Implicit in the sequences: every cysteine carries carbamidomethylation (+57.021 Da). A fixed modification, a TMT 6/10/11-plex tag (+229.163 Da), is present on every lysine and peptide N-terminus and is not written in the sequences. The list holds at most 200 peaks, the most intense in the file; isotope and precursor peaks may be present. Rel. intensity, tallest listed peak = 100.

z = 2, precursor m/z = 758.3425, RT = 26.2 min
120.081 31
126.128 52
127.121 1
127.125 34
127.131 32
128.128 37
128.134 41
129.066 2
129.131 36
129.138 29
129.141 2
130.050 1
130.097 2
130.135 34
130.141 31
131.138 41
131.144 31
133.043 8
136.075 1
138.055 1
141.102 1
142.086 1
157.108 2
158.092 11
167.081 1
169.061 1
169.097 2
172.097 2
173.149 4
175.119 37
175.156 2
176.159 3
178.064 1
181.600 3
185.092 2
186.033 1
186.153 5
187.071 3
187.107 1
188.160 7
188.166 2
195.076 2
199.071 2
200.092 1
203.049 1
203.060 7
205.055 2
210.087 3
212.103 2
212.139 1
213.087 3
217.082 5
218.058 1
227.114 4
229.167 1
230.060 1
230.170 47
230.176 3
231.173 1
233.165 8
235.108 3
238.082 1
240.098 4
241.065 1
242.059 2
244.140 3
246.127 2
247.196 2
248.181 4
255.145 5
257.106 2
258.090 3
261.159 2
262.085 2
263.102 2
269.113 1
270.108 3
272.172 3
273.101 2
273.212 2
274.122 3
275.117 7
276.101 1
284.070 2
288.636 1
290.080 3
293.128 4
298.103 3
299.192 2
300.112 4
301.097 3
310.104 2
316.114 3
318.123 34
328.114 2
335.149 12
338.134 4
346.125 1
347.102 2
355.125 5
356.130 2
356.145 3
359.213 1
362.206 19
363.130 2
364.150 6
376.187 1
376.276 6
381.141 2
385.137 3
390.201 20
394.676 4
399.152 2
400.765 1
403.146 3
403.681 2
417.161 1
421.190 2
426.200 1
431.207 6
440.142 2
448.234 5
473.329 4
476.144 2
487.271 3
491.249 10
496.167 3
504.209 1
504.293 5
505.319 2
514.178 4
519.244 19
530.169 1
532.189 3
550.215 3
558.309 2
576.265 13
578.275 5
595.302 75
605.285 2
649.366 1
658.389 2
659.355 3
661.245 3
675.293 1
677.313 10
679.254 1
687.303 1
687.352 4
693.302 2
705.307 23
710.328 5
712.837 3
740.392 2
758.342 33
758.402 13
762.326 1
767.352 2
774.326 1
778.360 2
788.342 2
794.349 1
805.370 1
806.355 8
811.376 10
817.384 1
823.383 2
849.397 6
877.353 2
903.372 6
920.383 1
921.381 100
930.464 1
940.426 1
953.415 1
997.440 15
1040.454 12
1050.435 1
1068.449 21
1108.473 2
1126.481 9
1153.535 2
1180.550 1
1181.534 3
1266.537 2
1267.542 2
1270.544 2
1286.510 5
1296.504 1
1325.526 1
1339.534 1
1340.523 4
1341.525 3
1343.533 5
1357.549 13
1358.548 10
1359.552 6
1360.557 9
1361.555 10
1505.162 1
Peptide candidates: {"CEGETDFICR": "near certain, 99%"}
Mods: only the fixed ones; Calculated monoisotopic mass: 1514.6697 Da; Mass error: +0.5 ppm; Intensity explained: 75%; Cleavages seen: 9 of 9; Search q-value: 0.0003; Organism: Rattus norvegicus; Measured neutral mass: 1514.670 Da
Fragment assignments: Imm-F 120.081, tag reporter 126.128, tag reporter 127.121, tag reporter 127.125, tag reporter 127.131, tag reporter 128.128, tag reporter 128.134, tag reporter 129.131, tag reporter 129.138, tag reporter 129.141, tag reporter 130.135, tag reporter 130.141, tag reporter 131.138, tag reporter 131.144, Imm-C(cam) 133.043, y(1)-H2O 157.108, y(1)-NH3 158.092, int. EG-H2O 169.061, y(1) 175.119, int. EG 187.071, int. TD-H2O 199.071, int. TD 217.082, tag ion 230.170, tag ion iso1 231.173, int. FI-CO 233.165, int. DF-CO 235.108, int. IC-CO 246.127, int. FI 261.159, int. DF 263.102, int. IC 274.122, int. EGE-H2O 298.103, int. EGE 316.114, y(2)-NH3 318.123, int. ETD-H2O 328.114, y(2) 335.149, int. ETD 346.125, a(1) 362.206, int. TDF 364.150, int. DFI 376.187, b(1) 390.201, int. GETD 403.146, int. EGET 417.161, int. FIC 421.190, y(3)-NH3 431.207, y(3) 448.234, a(2) 491.249, b(2) 519.244, b(3) 576.265, y(4)-NH3 578.275, y(4) 595.302, a(4) 677.313, b(4)-H2O 687.303, y(5)-NH3 693.302, b(4) 705.307, y(5) 710.328, prec 2+ 758.342, a(5) 778.360, b(5)-H2O 788.342, y(6)-NH3 794.349, b(5) 806.355, y(6) 811.376, b(6)-H2O 903.372, b(6) 921.381, y(7) 940.426, y(8) 997.440, a(7) 1040.454, b(7)-H2O 1050.435, b(7) 1068.449, y(9)-H2O 1108.473, y(9) 1126.481, a(8) 1153.535, b(8) 1181.534

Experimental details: Taxon: Rattus norvegicus. Sample conditions: material: whole brain. For digestion, trypsin was used. Recorded with HCD fragmentation (instrument: Orbitrap Fusion).